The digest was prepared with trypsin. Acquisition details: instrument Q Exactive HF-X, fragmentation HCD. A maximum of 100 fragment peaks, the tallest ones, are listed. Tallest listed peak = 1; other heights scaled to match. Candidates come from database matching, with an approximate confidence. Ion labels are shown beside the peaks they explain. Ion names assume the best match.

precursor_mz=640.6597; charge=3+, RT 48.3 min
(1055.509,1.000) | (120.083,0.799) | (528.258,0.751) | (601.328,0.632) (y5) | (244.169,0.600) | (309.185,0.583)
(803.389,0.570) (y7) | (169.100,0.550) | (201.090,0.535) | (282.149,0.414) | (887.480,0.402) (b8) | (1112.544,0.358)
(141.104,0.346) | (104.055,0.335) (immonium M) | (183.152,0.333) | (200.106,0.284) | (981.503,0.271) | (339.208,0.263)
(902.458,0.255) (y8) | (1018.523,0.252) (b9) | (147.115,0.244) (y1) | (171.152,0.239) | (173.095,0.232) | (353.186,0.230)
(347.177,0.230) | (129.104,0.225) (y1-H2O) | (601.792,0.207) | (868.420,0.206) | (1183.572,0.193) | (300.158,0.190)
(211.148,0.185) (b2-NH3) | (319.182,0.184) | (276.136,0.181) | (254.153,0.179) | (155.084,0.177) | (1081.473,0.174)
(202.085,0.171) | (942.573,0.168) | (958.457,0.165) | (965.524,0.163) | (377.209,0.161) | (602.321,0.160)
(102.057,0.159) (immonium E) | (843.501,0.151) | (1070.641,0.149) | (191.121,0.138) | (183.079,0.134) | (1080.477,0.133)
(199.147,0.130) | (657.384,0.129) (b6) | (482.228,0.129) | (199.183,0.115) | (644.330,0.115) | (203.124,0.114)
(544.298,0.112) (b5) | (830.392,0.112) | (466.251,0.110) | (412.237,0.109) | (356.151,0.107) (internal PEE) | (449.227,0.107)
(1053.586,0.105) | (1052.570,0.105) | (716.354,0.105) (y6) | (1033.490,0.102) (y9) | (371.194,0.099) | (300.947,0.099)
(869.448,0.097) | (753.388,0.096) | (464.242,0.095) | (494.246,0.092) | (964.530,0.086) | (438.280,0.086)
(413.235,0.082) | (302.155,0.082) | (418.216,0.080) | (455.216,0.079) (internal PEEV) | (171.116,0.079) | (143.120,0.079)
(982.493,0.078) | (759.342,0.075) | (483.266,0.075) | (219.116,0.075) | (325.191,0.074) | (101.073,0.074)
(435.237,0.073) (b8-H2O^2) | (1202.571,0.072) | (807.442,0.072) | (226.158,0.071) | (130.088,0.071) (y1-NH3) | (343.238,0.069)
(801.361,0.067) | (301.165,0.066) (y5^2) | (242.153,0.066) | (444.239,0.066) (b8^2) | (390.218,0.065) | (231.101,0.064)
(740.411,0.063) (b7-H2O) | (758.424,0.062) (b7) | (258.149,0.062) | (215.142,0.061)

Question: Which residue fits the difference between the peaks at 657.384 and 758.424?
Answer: A gap of 101.040 fits threonine (T), residue mass 101.048.

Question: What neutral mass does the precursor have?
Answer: Neutral mass = 3 × (m/z − 1.00728) = 1918.957 Da.

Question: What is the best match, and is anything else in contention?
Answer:
* KVC[+57.0215]GVLTEMVSDPEEVK [high, 90%]
Apparently also in the isolation window: EAVAFGAAFPGAADTMHQK, 3+, precursor 640.32. Ions: b2 201.09, b3 300.16, b4 371.19, y3 412.24, y5 644.33, y7 830.39, y9 958.46, y10 1055.51, y11 1202.57